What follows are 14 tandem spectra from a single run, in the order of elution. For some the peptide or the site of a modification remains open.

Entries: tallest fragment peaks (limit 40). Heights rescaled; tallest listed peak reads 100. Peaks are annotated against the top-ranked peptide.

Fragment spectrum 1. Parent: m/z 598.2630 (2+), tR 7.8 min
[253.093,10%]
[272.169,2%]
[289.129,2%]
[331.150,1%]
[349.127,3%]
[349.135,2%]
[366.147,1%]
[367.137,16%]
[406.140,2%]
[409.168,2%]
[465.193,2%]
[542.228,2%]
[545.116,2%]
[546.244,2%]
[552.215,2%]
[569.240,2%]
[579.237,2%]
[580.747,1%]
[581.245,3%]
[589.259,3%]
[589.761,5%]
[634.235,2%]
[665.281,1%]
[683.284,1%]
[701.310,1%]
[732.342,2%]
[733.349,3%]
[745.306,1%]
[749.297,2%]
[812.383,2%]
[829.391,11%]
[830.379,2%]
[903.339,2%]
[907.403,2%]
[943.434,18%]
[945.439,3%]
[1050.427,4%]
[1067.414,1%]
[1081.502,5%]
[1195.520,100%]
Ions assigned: 732.342 = y6; 829.391 = y7 +P; 943.434 = y8 +N; 253.093 = b2 +DH; 367.137 = b3 +N; 749.297 = b7; 349.127 = b3-18; 366.147 = b7-18^2; 589.259 = p-18^2; 1195.520 = p
Likeliest peptide: DHNPNNGWNK
Match confidence: 90%
Monoisotopic mass: 1194.5166 Da | Bond coverage: 4 of 9 | Protein match: Long-chain fatty acid transport protein (SAMN05444388_102519, A0A1M5JH20)

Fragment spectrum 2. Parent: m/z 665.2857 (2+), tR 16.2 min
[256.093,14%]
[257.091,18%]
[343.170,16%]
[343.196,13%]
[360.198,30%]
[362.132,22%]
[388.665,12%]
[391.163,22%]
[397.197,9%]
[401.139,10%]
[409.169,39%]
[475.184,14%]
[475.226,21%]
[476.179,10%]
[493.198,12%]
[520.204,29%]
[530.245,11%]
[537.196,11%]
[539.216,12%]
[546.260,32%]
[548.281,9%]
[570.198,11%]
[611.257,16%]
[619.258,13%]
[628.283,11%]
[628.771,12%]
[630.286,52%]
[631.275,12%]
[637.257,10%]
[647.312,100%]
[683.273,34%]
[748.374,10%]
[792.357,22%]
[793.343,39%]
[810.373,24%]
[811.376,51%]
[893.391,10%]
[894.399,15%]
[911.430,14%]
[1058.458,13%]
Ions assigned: 893.391 = y7
Likeliest peptide: WSYYENENPK
Match confidence: 60%

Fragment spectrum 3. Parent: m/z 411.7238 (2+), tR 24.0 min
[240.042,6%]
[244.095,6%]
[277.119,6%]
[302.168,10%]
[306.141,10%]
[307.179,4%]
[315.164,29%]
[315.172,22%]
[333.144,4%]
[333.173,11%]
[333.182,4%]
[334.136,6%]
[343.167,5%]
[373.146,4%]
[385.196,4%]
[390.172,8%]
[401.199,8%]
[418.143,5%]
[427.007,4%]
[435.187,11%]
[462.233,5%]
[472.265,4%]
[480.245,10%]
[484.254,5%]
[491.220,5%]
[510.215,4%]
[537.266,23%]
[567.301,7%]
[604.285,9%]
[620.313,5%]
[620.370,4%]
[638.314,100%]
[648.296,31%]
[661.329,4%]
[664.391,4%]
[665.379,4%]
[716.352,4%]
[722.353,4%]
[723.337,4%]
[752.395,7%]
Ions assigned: 333.173 = y3 +EGK; 480.245 = y4 +F; 537.266 = y5 +G; 638.314 = y6 +T; 315.164 = y3-18; 462.233 = y4-18; 620.313 = y6-18; 277.119 = int(FE); 435.187 = int(TGFE)
Likeliest peptide: ALTGFEGK
Match confidence: 99%
Monoisotopic mass: 821.4283 Da | Bond coverage: 4 of 7 | Protein match: Chemotaxis protein MotB (SAMN05444388_10823, A0A1M6PAU9)

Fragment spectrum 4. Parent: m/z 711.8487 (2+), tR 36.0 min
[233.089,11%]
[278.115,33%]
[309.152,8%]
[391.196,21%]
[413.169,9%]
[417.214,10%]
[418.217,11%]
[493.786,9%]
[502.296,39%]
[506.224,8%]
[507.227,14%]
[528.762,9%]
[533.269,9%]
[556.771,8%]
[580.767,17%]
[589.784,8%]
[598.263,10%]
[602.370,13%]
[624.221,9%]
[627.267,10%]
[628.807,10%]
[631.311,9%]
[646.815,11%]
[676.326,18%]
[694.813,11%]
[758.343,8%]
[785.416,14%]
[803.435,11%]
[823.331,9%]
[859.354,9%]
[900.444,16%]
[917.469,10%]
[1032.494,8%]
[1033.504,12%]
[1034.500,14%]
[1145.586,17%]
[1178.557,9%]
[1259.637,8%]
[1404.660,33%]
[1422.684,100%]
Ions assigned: 502.296 = y4; 917.469 = y8; 1032.494 = y9 +D; 1145.586 = y10 +I; 1259.637 = y11 +N; 278.115 = b2 +YN; 391.196 = b3 +I; 506.224 = b4 +D; 785.416 = y7-17; 900.444 = y8-17; 580.767 = b10-17^2; 1422.684 = p
Likeliest peptide: YNIDDSNVKQLN
Match confidence: 90%
Monoisotopic mass: 1421.6787 Da | Bond coverage: 5 of 11 | Protein match: Hypothetical lipoprotein (Fjoh_2342, A5FHF7)

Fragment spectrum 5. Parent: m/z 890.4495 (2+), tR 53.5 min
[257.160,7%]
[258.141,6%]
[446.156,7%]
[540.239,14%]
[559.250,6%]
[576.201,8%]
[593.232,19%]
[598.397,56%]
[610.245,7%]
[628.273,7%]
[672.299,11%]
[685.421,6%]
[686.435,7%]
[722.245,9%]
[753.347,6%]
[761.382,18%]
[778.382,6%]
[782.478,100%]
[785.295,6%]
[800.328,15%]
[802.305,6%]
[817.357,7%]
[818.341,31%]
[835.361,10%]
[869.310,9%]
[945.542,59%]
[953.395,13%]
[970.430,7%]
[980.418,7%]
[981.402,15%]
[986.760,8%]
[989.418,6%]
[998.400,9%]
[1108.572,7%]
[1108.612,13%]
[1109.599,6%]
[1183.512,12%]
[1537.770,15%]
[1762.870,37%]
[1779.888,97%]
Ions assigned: 598.397 = y5; 685.421 = y6 +S; 782.478 = y7 +P; 945.542 = y8 +Y; 1108.612 = y9 +Y; 1537.770 = y13; 672.299 = b6; 835.361 = b7 +Y; 257.160 = y2-18; 258.141 = y2-17; 540.239 = b5-18; 817.357 = b7-18; 818.341 = b7-17; 980.418 = b8-18; 981.402 = b8-17; 1779.888 = p
Likeliest peptide: EISNNNYYPSPIIQK
Match confidence: 90%
Monoisotopic mass: 1778.8839 Da | Bond coverage: 6 of 14 | Protein match: Xaa-Pro dipeptidyl-peptidase C-terminal domain-containing protein (SAMN05444388_10272, A0A1M5IG32)

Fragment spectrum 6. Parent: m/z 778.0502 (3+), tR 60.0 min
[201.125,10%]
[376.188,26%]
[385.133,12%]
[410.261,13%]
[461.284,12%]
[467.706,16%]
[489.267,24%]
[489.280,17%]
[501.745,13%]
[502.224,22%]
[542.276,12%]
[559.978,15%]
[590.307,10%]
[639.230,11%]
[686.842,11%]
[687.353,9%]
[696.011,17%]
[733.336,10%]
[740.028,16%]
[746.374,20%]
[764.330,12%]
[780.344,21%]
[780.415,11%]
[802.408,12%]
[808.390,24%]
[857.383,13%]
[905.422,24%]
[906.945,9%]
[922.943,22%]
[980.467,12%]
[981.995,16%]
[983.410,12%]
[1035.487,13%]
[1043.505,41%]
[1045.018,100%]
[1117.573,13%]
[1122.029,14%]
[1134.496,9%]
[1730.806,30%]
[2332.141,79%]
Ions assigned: 905.422 = y8; 686.842 = y12^2; 808.390 = y14^2 +EN; 1730.806 = y15 +D; 1043.505 = y18^2 +ELL; 696.011 = y18^3; 376.188 = b3 +VFE; 489.267 = b4 +L; 857.383 = y15-17^2; 906.945 = b16-17^2; 2332.141 = p
Likeliest peptide: VFELLDENPEKINSNSNQNK
Match confidence: 90%
Monoisotopic mass: 2331.1343 Da | Bond coverage: 7 of 19 | Protein match: ABC transporter, permease/ATP-binding protein (SAMN05444388_11538, A0A1M6TKT4)

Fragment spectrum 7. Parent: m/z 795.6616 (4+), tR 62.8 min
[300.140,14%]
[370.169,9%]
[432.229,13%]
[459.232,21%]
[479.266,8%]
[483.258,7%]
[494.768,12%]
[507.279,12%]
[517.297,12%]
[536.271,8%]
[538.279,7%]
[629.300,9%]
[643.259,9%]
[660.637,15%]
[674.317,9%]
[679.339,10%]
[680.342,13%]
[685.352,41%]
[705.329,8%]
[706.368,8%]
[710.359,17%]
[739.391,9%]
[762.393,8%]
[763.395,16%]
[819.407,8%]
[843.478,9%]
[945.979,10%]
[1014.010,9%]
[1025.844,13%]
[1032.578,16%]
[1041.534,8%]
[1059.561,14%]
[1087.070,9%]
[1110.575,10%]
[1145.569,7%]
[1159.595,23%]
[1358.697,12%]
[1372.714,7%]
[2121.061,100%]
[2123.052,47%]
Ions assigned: 2121.061 = y19; 1110.575 = y20^2 +V; 762.393 = b7; 432.229 = b8^2 +T; 1059.561 = b10 +PV; 763.395 = b15^2; 674.317 = y5-18; 819.407 = y14-17^2; 479.266 = int(PVPGQ)
Likeliest peptide: RNYTIGGTPVPGQSPNAIPNPDLKWEETK
Match confidence: 60%

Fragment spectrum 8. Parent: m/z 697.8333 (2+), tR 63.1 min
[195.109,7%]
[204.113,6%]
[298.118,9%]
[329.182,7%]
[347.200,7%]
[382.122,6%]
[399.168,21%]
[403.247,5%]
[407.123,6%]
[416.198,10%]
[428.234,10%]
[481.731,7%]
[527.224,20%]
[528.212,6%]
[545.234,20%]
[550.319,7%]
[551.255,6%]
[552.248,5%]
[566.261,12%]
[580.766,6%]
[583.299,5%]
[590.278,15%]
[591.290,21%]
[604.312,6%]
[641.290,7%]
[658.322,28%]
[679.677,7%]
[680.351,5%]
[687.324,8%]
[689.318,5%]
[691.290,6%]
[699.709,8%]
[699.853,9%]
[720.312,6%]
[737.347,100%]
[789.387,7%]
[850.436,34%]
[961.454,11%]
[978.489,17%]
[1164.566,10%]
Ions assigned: 590.278 = y5; 737.347 = y6 +F; 850.436 = y7 +I; 978.489 = y8 +Q; 1164.566 = y9 +W; 545.234 = b4; 658.322 = b5 +I; 329.182 = y3-18; 720.312 = y6-17; 961.454 = y8-17; 399.168 = b3-18; 527.224 = b4-18; 528.212 = b4-17; 641.290 = b5-17; 689.318 = p-17^2
Likeliest peptide: ETWQIFENEAK
Match confidence: 99%
Monoisotopic mass: 1393.6514 Da | Bond coverage: 5 of 10 | Protein match: Heptosyltransferase-2 (SAMN05444388_105265, A0A1M5P7M6)

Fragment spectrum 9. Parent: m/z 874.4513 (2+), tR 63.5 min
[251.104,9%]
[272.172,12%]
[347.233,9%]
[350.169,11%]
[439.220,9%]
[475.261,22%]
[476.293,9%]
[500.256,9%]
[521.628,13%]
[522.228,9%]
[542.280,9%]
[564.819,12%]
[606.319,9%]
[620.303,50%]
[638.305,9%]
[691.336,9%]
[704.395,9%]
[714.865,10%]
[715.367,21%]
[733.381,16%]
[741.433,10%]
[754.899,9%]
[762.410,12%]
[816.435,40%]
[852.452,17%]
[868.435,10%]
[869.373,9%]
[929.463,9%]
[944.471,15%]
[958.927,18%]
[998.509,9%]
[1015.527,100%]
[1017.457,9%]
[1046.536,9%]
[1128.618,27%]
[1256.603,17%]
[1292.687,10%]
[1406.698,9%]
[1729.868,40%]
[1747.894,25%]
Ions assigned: 475.261 = y4; 816.435 = y7 +NNL; 1015.527 = y9 +AQ; 1128.618 = y10 +L; 564.819 = y10^2; 1406.698 = y12 +DY; 620.303 = b5; 733.381 = b6 +L; 1046.536 = b9 +AQN; 998.509 = y9-17; 439.220 = b4-18; 715.367 = b6-18; 1256.603 = b11-17
Likeliest peptide: EIVDYLAQNNLTAQR
Match confidence: 90%
Monoisotopic mass: 1746.8901 Da | Bond coverage: 6 of 14 | Protein match: Peptidyl-prolyl cis-trans isomerase (SAMN05444388_102578, A0A1M5JKE0)

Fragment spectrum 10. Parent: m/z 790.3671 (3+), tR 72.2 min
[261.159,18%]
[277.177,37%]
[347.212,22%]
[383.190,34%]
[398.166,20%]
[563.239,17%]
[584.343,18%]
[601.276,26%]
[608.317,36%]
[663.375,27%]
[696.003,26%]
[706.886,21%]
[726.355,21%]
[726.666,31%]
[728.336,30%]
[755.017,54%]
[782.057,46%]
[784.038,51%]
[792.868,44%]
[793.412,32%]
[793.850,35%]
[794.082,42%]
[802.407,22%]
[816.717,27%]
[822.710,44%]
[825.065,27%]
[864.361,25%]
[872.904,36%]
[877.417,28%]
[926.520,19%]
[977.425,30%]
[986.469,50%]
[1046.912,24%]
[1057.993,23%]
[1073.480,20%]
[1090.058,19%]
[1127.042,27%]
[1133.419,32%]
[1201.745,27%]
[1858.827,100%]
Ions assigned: 608.317 = y5; 726.355 = y13^2; 1858.827 = y16 +DYE; 986.469 = y17^2 +I; 398.166 = b3 +SFY
Likeliest peptide: SFYIDYEGDKMPLSDNFTAR
Match confidence: 60%

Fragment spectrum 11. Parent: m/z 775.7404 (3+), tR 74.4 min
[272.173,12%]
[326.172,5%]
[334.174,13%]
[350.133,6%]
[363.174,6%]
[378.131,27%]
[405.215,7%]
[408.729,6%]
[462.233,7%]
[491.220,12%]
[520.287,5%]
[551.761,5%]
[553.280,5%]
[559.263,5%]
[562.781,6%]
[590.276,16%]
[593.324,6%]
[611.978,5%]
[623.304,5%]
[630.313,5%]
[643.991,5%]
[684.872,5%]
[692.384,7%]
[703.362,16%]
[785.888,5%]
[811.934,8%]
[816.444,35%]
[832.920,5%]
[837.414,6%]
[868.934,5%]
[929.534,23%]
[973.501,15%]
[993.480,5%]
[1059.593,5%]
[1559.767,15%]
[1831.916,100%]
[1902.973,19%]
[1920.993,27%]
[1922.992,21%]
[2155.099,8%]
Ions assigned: 590.276 = y5; 703.362 = y6 +I; 816.444 = y7 +L; 408.729 = y7^2; 929.534 = y8 +I; 593.324 = y10^2 +QQ; 692.384 = y12^2 +PT; 1920.993 = y17; 2155.099 = y19 +YA; 334.174 = b3 +AVY; 405.215 = b4 +A; 520.287 = y9-18^2; 1902.973 = y17-18; 326.172 = int(DPL)
Likeliest peptide: AVYAPDPLDPTQQILIEEGQK
Match confidence: 90%
Monoisotopic mass: 2324.1900 Da | Bond coverage: 9 of 20 | Protein match: DUF3078 domain-containing protein (Fjoh_1522, A5FJS1)

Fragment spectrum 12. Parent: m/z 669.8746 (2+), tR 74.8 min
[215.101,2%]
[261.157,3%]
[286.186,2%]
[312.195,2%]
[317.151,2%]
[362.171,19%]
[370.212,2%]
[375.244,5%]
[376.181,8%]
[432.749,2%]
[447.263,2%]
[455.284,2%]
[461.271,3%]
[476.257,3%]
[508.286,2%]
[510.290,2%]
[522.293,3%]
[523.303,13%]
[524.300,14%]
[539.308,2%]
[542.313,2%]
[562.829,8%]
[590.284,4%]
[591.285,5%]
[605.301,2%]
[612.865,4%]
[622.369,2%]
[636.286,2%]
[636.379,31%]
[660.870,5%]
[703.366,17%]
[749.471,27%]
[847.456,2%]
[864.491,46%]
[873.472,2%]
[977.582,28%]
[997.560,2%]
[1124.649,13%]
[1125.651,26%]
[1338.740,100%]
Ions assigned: 523.303 = y4; 636.379 = y5 +L; 749.471 = y6 +L; 375.244 = y6^2; 864.491 = y7 +D; 432.749 = y7^2; 977.582 = y8 +I; 1124.649 = y9 +F; 562.829 = y9^2; 215.101 = b2 +DV; 362.171 = b3 +F; 590.284 = b5 +ID; 703.366 = b6 +L; 873.472 = b8 +LG; 286.186 = y2-17; 847.456 = y7-17; 660.870 = p-18^2; 1338.740 = p; 447.263 = int(LLGY); 455.284 = int(IDLL)
Likeliest peptide: DVFIDLLGYRK
Match confidence: 99%
Monoisotopic mass: 1337.7343 Da | Bond coverage: 7 of 10

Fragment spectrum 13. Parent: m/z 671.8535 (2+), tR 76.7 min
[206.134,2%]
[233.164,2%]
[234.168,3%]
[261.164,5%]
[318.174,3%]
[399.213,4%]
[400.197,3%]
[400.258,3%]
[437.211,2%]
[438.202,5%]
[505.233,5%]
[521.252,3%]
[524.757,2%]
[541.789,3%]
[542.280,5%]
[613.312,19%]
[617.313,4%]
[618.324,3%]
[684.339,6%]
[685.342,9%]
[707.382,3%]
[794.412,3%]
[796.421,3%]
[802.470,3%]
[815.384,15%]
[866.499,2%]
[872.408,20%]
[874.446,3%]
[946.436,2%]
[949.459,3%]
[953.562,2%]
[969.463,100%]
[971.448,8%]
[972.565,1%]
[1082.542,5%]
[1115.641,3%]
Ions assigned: 613.312 = y4; 684.339 = y5 +A; 815.384 = y6 +M; 872.408 = y7 +G; 969.463 = y8 +P; 1082.542 = y9 +L; 261.164 = b2 +LF; 233.164 = a2
Likeliest peptide: LFLPGMAFQYR
Match confidence: 99%
Monoisotopic mass: 1341.6904 Da | Bond coverage: 6 of 10

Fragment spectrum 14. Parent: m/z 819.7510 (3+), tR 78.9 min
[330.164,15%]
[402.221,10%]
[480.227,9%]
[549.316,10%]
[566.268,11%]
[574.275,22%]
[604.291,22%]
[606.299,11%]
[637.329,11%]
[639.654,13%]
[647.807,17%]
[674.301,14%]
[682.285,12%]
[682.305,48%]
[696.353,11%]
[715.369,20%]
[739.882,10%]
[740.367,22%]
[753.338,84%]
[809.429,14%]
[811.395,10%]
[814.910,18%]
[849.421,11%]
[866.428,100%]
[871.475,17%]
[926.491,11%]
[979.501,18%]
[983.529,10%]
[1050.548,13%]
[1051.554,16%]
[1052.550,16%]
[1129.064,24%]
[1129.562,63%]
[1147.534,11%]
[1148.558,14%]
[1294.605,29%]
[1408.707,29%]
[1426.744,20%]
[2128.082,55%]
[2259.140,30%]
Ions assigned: 682.305 = y6; 753.338 = y7 +A; 866.428 = y8 +L; 979.501 = y9 +L; 1050.548 = y10 +A; 2128.082 = y19; 1129.064 = y20^2 +E; 330.164 = b3 +SIE; 1147.534 = b10; 574.275 = b10^2; 1294.605 = b11 +F; 647.807 = b11^2; 1051.554 = y10 isotope; 1052.550 = y10 2nd isotope; 1129.562 = y20^2 isotope
Likeliest peptide: SIEYDPNRTAFIALLAYADGEK
Match confidence: 90%
Monoisotopic mass: 2456.2224 Da | Bond coverage: 9 of 21 | Protein match: Large ribosomal subunit protein uL2 (rplB, A5FMZ7)

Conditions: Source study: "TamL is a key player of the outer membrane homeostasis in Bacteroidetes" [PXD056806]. Species of origin: Flavobacterium johnsoniae. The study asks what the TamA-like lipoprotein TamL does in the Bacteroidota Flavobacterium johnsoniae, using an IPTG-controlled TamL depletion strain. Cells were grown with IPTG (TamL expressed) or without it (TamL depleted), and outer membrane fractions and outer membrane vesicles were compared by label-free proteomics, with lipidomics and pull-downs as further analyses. Sample conditions: medium: CYE medium. The proteins had been digested by trypsin. Mass spectrometer used: timsTOF Pro.